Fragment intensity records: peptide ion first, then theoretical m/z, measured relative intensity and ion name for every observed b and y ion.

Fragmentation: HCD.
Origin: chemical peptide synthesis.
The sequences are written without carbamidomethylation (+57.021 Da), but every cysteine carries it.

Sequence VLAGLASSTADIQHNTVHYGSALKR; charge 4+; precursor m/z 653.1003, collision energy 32
175.119 / 0.952 y1
213.160 / 1.000 b2
284.197 / 0.138 b3
311.175 / 0.140 y8 3+
341.218 / 0.150 b4
466.259 / 0.331 y8 2+
623.339 / 0.221 y11 2+
631.389 / 0.417 y6
691.868 / 0.374 y12 2+
695.687 / 0.157 y19 3+
719.366 / 0.250 y20 3+
755.897 / 0.206 y13 2+
794.452 / 0.406 y7
812.427 / 0.324 b24 3+
812.439 / 0.324 y14 2+
869.953 / 0.228 y15 2+
905.471 / 0.345 y16 2+
931.511 / 0.461 y8
955.995 / 0.142 y17 2+
999.511 / 0.197 y18 2+
1030.579 / 0.129 y9
1043.027 / 0.313 y19 2+
1078.546 / 0.220 y20 2+
1131.627 / 0.170 y10
1245.670 / 0.136 y11

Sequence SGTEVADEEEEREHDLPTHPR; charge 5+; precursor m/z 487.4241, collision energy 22
136.589 / 0.012 y2 2+
145.061 / 0.248 b2
175.119 / 0.017 y1
246.108 / 0.145 b3
272.172 / 0.178 y2
304.169 / 0.103 y5 2+
360.711 / 0.151 y6 2+
375.151 / 0.172 b4
409.231 / 0.030 y3
418.225 / 0.030 y7 2+
462.901 / 0.126 y11 3+
474.219 / 0.228 b5
505.915 / 0.364 y12 3+
510.278 / 0.028 y4
548.929 / 0.397 y13 3+
591.943 / 0.360 y14 3+
607.331 / 0.225 y5
629.326 / 0.024 y10 2+
630.286 / 1.000 y15 3+
653.965 / 0.762 y16 3+
660.284 / 0.041 b7
686.987 / 0.542 y17 3+
720.415 / 0.033 y6
730.002 / 0.101 y18 3+
758.369 / 0.032 y12 2+

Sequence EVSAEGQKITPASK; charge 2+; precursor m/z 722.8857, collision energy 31
147.113 / 0.221 y1
229.118 / 0.193 b2
234.145 / 0.393 y2
305.182 / 0.104 y3
402.235 / 0.969 y4
503.282 / 0.280 y5
565.314 / 0.138 y11 2+
608.830 / 1.000 y12 2+
616.366 / 0.190 y6
658.364 / 0.134 y13 2+
744.461 / 0.179 y7
929.541 / 0.558 y9
942.489 / 0.267 b9
1043.537 / 0.264 b10
1058.584 / 0.288 y10
1129.621 / 0.125 y11
1216.653 / 0.341 y12